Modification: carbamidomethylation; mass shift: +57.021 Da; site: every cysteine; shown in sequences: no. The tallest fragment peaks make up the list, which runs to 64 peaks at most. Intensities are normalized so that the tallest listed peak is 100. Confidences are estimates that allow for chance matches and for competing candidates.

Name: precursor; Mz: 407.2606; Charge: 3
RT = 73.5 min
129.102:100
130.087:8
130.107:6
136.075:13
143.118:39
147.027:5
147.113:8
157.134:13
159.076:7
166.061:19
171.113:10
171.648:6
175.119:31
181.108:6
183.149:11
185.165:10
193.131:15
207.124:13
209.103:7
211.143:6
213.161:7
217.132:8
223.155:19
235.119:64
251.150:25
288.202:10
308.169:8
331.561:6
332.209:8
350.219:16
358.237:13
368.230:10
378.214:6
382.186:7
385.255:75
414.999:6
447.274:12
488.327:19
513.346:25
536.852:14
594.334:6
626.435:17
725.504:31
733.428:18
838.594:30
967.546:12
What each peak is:
175.12: y1
288.20: y2
385.26: y3
193.13: y3²⁺
513.35: y4
626.44: y5
725.50: y6
838.59: y7
488.33: y8²⁺
536.85: y9²⁺
358.24: y9³⁺
382.19: b3
594.33: b5
368.23: y3-NH3
217.13: a2
350.22: int. HLV
447.27: int. PHLV
Top hit: FPHLVIKPLR
Certainty: 99%
Modified residues: none
Elemental formula: C60H98N16O11
Bonds covered: 9 of 9
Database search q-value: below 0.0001
Observed mass: 1218.760 Da

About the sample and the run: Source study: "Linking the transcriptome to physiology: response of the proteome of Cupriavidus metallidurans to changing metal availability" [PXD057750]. Source organism: Cupriavidus metallidurans CH34. Protease: trypsin. The instrument was Orbitrap Exploris 480, and the fragmentation method was HCD.